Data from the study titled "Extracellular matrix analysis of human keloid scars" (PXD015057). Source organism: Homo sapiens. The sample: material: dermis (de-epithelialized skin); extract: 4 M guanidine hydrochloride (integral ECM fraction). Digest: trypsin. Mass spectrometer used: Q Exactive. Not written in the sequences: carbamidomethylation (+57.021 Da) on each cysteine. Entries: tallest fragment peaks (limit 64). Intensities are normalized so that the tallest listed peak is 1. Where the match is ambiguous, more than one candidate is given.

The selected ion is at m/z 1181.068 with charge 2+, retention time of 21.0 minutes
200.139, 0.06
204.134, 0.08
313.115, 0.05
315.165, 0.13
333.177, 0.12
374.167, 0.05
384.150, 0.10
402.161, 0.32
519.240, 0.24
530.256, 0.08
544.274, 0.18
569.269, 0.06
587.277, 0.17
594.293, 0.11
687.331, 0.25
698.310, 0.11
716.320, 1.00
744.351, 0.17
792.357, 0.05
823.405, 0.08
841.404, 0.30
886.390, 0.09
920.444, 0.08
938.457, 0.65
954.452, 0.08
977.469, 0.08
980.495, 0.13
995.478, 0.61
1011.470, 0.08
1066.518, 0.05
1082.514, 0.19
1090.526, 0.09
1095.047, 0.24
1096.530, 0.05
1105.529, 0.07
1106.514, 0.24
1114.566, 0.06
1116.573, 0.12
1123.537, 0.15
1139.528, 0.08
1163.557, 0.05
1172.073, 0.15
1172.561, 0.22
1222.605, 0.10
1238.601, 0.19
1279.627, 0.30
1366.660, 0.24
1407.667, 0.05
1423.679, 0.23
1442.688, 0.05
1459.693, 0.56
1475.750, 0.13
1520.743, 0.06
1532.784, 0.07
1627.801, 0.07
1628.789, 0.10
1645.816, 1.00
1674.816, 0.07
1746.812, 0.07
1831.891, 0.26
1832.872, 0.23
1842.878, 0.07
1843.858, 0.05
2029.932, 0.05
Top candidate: GDTGAKGEP(+15.99)GPVGVQGPPGPAGEEGK
Chance of being right: 0.75
Precursor neutral mass: 2360.121 Da
Fragment ions:
* 1645.82 = y18
* 716.32 = b8
* 938.46 = y10
* 995.48 = y11
* 402.16 = b5
* 841.40 = y9
* 1279.63 = y14
* 1831.89 = y20
* 687.33 = y7
* 1106.51 = y12-NH3
* 1095.05 = y24^2
* 519.24 = y5
* 1366.66 = b15
* 1423.68 = b16
* 1172.56 = precursor-NH3^2
* 1082.51 = b12
* 1238.60 = b14
* 587.28 = b7
* 744.35 = y8
* 1123.54 = y12
* 1172.07 = precursor-H2O^2
* 1475.75 = y16
* 315.17 = y3-H2O
* 980.50 = y21^2
* 333.18 = y3
* 698.31 = b8-H2O
* 384.15 = b5-H2O
* 1222.61 = y13
* 1628.79 = y18-NH3
* 886.39 = b10
* 920.44 = y10-H2O
* 1139.53 = b13
* 530.26 = b6
* 823.41 = y18^2
* 977.47 = y11-H2O
* 204.13 = y2
* 1674.82 = b19
* 1105.53 = y12-H2O
* 1627.80 = y18-H2O
* 200.14 = internal AK
* 1520.74 = b17
* 569.27 = b7-H2O
* 313.12 = b4-H2O
* 374.17 = a5